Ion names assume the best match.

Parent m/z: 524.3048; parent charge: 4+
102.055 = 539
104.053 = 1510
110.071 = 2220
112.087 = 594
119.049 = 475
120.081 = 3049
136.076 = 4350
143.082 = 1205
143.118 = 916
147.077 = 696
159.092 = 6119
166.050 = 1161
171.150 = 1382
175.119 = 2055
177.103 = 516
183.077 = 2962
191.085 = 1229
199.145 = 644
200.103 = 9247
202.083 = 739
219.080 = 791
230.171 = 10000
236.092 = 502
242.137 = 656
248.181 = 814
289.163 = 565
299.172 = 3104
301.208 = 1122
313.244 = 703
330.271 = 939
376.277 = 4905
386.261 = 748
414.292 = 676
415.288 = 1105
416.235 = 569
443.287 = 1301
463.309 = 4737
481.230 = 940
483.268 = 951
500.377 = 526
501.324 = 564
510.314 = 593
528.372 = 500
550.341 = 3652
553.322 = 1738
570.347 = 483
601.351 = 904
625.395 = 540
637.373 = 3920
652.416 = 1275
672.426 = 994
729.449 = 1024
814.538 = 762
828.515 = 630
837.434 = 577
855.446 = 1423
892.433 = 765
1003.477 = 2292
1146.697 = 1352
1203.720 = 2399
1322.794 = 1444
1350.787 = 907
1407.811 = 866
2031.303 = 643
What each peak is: y1+ +K[TMT6plex] = 376.277 | y2+ +S = 463.309 | y3+ +S = 550.341 | y4+ +S = 637.373 | y6+ +SM = 855.446 | b2+ +AQ = 200.103 | b3+ +V = 299.172 | y6-H2O+ = 837.434 | b2-NH3+ = 183.077 | LK[TMT6plex]G internal = 528.372 | SNLK[TMT6plex] internal = 672.426 | imm(M) = 104.053 | whole tag = 230.171
Sequence: AQVVSNLK[TMT6plex]GISMSSSK[TMT6plex] 90%
Mods: a TMT 6/10/11-plex tag on K8 and a TMT 6/10/11-plex tag on K16
Monoisotopic mass: 2093.1920 Da
Error: -0.9 ppm
Backbone bonds with an ion: 7 of 15
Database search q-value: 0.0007
Organism: Homo sapiens
Measured neutral mass: 2093.190 Da

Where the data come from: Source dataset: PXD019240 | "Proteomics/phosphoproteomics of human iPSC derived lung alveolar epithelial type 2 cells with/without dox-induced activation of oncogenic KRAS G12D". Sample from Homo sapiens. Recorded for this sample: strain: iPSC line with NKX2-1 GFP and SFTPC tdTomato reporters; material: iPSC-derived alveolar epithelial type 2 cells; genotype: doxycycline-inducible KRAS G12D in AAVS1; extract: whole proteome; tmt mix: doxycycline vs vehicle. The protease here was trypsin. Data acquired on Q Exactive HF-X. Where isotope peaks gave a fragment's charge, it was converted to its singly charged m/z.